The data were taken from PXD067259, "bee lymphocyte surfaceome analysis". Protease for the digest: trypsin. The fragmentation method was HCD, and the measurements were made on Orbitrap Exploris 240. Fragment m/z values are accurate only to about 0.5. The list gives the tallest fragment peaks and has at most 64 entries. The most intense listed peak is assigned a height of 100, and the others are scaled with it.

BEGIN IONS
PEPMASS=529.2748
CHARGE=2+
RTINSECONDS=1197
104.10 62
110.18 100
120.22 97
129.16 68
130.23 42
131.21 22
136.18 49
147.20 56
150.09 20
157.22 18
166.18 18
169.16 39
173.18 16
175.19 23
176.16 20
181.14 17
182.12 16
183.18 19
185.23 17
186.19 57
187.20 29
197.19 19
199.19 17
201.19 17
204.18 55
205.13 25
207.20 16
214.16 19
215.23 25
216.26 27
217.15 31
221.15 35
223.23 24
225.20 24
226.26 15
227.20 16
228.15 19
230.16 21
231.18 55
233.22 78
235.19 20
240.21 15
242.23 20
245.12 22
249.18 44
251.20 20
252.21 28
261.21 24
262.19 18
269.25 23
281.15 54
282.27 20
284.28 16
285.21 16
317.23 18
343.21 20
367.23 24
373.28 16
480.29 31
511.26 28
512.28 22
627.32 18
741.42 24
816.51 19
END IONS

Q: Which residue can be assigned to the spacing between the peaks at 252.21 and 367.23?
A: The match is aspartate (D): gap 115.02, residue mass 115.03.

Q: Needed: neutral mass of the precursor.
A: 1056.535 Da. Working: subtract the proton mass 1.00728 from the m/z, then multiply by 2.

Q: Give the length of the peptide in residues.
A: 9 residues long.

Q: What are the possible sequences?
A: HNDIFNIGK, probability 99%

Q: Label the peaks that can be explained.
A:
120.22 → F immonium
129.16 → y1-H2O
147.20 → y1
186.19 → y2-H2O
204.18 → y2
216.26 → y4++
235.19 → b2-NH3
252.21 → b2
317.23 → y3
367.23 → b3
480.29 → b4
627.32 → b5
741.42 → b6

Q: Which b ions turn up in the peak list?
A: b2, b3, b4, b5 and b6.